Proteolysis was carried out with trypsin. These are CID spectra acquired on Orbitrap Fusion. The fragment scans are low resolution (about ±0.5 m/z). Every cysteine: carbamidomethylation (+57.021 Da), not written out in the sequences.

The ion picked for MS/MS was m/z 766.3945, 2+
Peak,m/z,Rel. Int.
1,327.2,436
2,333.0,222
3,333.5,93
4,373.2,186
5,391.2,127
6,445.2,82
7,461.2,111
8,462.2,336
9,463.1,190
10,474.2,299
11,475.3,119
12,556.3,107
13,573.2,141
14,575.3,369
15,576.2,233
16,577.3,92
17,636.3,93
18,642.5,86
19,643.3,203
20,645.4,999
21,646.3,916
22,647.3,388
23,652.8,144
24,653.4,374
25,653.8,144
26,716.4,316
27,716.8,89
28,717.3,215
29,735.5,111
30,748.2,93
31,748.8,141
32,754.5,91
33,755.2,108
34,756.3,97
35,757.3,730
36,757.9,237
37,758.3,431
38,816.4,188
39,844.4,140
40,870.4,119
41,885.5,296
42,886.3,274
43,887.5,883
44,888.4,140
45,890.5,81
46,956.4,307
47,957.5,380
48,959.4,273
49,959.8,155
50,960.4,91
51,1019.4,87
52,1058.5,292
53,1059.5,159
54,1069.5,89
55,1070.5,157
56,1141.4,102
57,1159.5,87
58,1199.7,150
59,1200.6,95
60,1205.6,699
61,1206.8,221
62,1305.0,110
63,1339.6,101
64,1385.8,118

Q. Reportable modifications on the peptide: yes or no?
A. No modification to report.

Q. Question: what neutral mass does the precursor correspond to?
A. The value is 1530.774 Da, the product of (m/z − 1.00728) and 2.

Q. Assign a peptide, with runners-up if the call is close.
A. NLVFVDQAPSQWK
Match confidence: 0.99

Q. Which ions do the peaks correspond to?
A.
ion	m/z
y5	645.4
b8	887.5
parent-H2O^2+	757.3
y10	1205.6
b3	327.2
y6	716.4
b4	474.2
y9	1058.5
y8	959.4
y2	333.0
y10 M+1	1206.8
b7	816.4
y9 M+1	1059.5
b11	1199.7
y11^2+	652.8
b5	573.2
b8 M+1	888.4
y7	844.4
b8-NH3	870.4
b4 M+1	475.3
b12	1385.8
y3	461.2
b5-NH3	556.3
b11 M+1	1200.6

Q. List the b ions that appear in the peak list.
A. b3, b4, b5, b7, b8, b11 and b12.

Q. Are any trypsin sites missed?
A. Missed cleavages: none.